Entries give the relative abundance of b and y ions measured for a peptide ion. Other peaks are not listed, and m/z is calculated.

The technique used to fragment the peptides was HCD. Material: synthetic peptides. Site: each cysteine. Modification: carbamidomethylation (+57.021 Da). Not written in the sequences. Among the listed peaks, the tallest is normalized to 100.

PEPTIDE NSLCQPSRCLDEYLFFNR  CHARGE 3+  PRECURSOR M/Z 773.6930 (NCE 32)
175.119 = 17 (y1)
202.082 = 19 (b2)
289.162 = 4 (y2)
315.166 = 22 (b3)
436.230 = 12 (y3)
475.197 = 3 (b4)
583.299 = 32 (y4)
696.383 = 23 (y5)
766.869 = 2 (y11++)
810.385 = 7 (y12++)
858.912 = 100 (y13++)
922.941 = 31 (y14++)
988.489 = 22 (y7)
1002.956 = 78 (y15++)
1059.498 = 30 (y16++)
1103.014 = 8 (y17++)
1103.516 = 18 (y8)
1216.600 = 3 (y9)
1331.583 = 3 (b11)
1376.630 = 3 (y10)
1460.626 = 3 (b12)

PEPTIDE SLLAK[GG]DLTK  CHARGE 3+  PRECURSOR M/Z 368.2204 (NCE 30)
147.113 = 49 (y1)
201.123 = 93 (b2)
248.160 = 53 (y2)
314.207 = 7 (b3)
359.708 = 4 (y5++)
361.245 = 35 (y3)
395.227 = 20 (y6++)
428.250 = 9 (b7++)
451.769 = 15 (y7++)
476.271 = 75 (y4)
718.409 = 69 (y5)
789.446 = 100 (y6)
902.531 = 3 (y7)

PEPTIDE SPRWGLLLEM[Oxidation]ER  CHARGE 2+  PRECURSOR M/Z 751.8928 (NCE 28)
175.119 = 100 (y1)
185.092 = 7 (b2)
304.162 = 9 (y2)
341.193 = 64 (b3)
451.197 = 54 (y3)
527.273 = 9 (b4)
580.240 = 9 (y4)
659.850 = 86 (y10++)
664.837 = 9 (b11++)
693.324 = 9 (y5)
697.378 = 32 (b6)
708.377 = 9 (y11++)
806.408 = 12 (y6)
810.462 = 30 (b7)
919.492 = 7 (y7)
923.546 = 46 (b8)
976.513 = 34 (y8)
1052.589 = 84 (b9)
1162.593 = 41 (y9)
1328.667 = 46 (b11)

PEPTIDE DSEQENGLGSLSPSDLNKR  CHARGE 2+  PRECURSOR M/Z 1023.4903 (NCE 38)
175.119 = 35 (y1)
203.066 = 10 (b2)
303.214 = 11 (y2)
332.109 = 15 (b3)
417.257 = 13 (y3)
460.167 = 11 (b4)
530.341 = 72 (y4)
589.210 = 10 (b5)
645.368 = 11 (y5)
729.389 = 3 (y14++)
732.400 = 8 (y6)
760.274 = 12 (b7)
829.453 = 100 (y7)
916.485 = 83 (y8)
1029.569 = 32 (y9)
1116.601 = 29 (y10)
1173.622 = 95 (y11)
1286.706 = 15 (y12)
1343.728 = 23 (y13)
1457.771 = 12 (y14)
1586.813 = 2 (y15)

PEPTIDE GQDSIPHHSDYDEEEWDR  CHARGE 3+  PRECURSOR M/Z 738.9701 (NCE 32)
175.119 = 18 (y1)
186.087 = 36 (b2)
290.146 = 2 (y2)
301.114 = 12 (b3)
388.146 = 11 (b4)
476.225 = 11 (y3)
501.230 = 4 (b5)
537.734 = 1 (b10++)
605.268 = 10 (y4)
676.779 = 2 (b12++)
734.310 = 13 (y5)
740.784 = 31 (y11++)
741.300 = 26 (b13++)
809.314 = 23 (y12++)
857.840 = 100 (y13++)
863.353 = 15 (y6)
914.382 = 6 (y14++)
957.898 = 14 (y15++)
1015.412 = 45 (y16++)
1141.443 = 11 (y8)
1256.470 = 4 (y9)
1343.502 = 16 (y10)
1480.561 = 8 (y11)
1481.593 = 10 (b13)

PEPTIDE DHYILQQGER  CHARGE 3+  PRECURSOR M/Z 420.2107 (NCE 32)
175.119 = 21 (y1)
253.093 = 44 (b2)
304.162 = 4 (y2)
361.183 = 38 (y3)
416.156 = 100 (b3)
489.242 = 34 (y4)
529.241 = 48 (b4)
617.300 = 9 (y5)
642.325 = 12 (b5)
770.383 = 1 (b6)

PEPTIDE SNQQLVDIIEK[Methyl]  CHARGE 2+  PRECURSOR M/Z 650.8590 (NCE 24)
161.128 = 7 (y1)
202.082 = 26 (b2)
290.171 = 16 (y2)
330.141 = 27 (b3)
403.255 = 16 (y3)
458.199 = 35 (b4)
516.339 = 12 (y4)
550.322 = 75 (y9++)
571.283 = 28 (b5)
607.343 = 10 (y10++)
631.366 = 73 (y5)
670.352 = 13 (b6)
730.435 = 100 (y6)
785.379 = 3 (b7)
843.519 = 97 (y7)
898.463 = 7 (b8)
971.577 = 70 (y8)
1011.547 = 3 (b9)
1099.636 = 18 (y9)
1140.589 = 2 (b10)

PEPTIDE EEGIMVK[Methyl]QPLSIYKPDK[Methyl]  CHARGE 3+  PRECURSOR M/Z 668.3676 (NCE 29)
161.128 = 8 (y1)
259.092 = 9 (b2)
316.114 = 13 (b3)
332.687 = 3 (y5++)
373.208 = 24 (y3)
389.229 = 3 (y6++)
401.212 = 7 (b7++)
429.198 = 3 (b4)
432.745 = 9 (y7++)
465.242 = 3 (b8++)
513.768 = 2 (b9++)
537.813 = 13 (y9++)
664.366 = 33 (y5)
672.898 = 22 (y11++)
722.432 = 28 (y12++)
777.451 = 11 (y6)
787.952 = 100 (y13++)
844.494 = 11 (y14++)
864.483 = 51 (y7)
873.005 = 92 (y15++)
921.987 = 9 (b16++)
929.476 = 8 (b8)
977.567 = 6 (y8)
1074.619 = 19 (y9)
1202.678 = 3 (y10)

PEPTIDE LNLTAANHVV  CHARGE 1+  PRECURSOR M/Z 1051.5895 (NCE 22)
354.214 = 9 (y3)
468.257 = 15 (y4)
539.294 = 8 (y5)
584.340 = 2 (b6)
610.331 = 7 (y6)
698.383 = 6 (b7)
711.378 = 4 (y7)
824.462 = 4 (y8)
835.442 = 42 (b8)
934.510 = 100 (b9)

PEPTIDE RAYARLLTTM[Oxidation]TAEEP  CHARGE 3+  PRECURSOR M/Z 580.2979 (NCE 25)
116.071 = 43 (y1)
245.113 = 2 (y2)
597.327 = 5 (b10++)
647.850 = 11 (b11++)
683.369 = 25 (b12++)
747.890 = 56 (b13++)
812.412 = 100 (b14++)

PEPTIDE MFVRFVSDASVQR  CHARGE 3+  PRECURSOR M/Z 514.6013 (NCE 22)
175.119 = 3 (y1)
201.627 = 2 (y3++)
245.143 = 5 (y4++)
267.646 = 1 (b4++)
279.116 = 20 (b2)
280.661 = 5 (y5++)
303.178 = 12 (y2)
338.175 = 3 (y6++)
341.181 = 4 (b5++)
378.185 = 2 (b3)
381.691 = 6 (y7++)
390.715 = 11 (b6++)
402.246 = 16 (y3)
434.231 = 6 (b7++)
489.278 = 43 (y4)
491.744 = 18 (b8++)
527.263 = 9 (b9++)
534.286 = 2 (b4)
560.315 = 24 (y5)
570.779 = 4 (b10++)
582.810 = 11 (y10++)
632.344 = 100 (y11++)
675.342 = 16 (y6)
681.354 = 7 (b5)
705.878 = 91 (y12++)
762.374 = 30 (y7)
780.423 = 12 (b6)
867.455 = 4 (b7)
982.482 = 7 (b8)
1053.519 = 3 (b9)
1140.551 = 1 (b10)